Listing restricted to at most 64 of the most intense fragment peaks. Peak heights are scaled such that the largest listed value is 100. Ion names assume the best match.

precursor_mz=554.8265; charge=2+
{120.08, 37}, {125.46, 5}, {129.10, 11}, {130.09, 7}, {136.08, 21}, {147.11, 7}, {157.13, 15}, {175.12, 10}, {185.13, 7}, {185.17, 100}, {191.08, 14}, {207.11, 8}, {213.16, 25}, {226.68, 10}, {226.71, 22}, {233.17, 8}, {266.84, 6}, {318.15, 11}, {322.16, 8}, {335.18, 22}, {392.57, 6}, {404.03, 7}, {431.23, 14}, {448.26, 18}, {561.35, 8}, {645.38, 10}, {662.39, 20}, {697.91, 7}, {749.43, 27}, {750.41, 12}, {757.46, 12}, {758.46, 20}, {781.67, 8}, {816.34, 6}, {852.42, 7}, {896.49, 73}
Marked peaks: y1 at 147.11, y3 at 335.18, y4 at 448.26, y5 at 561.35, y6 at 662.39, y7 at 749.43, y8 at 896.49, b2 at 213.16, y1-H2O at 129.10, y1-NH3 at 130.09, y3-NH3 at 318.15, y4-NH3 at 431.23, a2 at 185.17, imm(F) at 120.08
First choice: VIFSTLLGMK
Match confidence: very high, 99%
Formula: C52H89N11O13S
Theoretical neutral mass: 1107.6362 Da
Precursor mass error: +2.0 ppm
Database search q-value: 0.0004
Taxon: Homo sapiens
Observed mass: 1107.638 Da
Stretches of unproven order: V1-I2, G8-M9

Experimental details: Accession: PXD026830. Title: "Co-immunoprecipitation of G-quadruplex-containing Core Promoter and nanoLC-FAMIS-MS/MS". This one is from Homo sapiens. Recorded for this sample: strain: HEK293T; material: nuclear extract; extract: pull-down with biotinylated G4-containing core promoter DNA; treatment: vehicle (DMSO). The proteins had been digested by trypsin. Instrument and fragmentation method: Orbitrap Exploris 480, HCD.